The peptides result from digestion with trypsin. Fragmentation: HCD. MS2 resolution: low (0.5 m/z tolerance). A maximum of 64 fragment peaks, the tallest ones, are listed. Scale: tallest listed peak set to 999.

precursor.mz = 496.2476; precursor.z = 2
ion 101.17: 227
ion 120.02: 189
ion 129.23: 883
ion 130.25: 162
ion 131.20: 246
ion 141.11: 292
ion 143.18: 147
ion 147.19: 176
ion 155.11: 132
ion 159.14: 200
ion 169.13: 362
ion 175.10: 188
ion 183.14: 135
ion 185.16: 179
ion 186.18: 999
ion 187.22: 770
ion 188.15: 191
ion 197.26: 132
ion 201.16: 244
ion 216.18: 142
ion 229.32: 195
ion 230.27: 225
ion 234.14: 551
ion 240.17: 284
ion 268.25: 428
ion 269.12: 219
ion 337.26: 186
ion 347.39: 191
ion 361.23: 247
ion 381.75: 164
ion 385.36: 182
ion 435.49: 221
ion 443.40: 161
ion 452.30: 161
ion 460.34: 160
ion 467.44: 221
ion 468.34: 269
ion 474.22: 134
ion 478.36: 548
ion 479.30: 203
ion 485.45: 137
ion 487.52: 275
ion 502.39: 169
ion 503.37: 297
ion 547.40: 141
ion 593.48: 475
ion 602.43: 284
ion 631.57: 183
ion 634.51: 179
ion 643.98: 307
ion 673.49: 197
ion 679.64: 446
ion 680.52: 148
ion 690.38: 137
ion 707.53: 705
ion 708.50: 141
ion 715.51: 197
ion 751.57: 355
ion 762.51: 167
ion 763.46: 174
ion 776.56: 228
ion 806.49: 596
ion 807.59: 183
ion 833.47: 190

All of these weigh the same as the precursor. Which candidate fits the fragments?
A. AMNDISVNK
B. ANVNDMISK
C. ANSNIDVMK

B, namely ANVNDMISK.

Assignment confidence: 0.99
Annotation:
* 186.18 = b2+
* 129.23 = y1-H2O+
* 707.53 = y6+
* 806.49 = y7+
* 234.14 = y2+
* 478.36 = y4+
* 593.48 = y5+
* 268.25 = b3-NH3+
* 169.13 = b2-NH3+
* 487.52 = prec-H2O++
* 479.30 = y4+ 13C
* 347.39 = y3+
* 807.59 = y7+ 13C
* 147.19 = y1+
* 460.34 = y4-H2O+
* 216.18 = y2-H2O+
* 708.50 = y6+ 13C
* 690.38 = y6-NH3+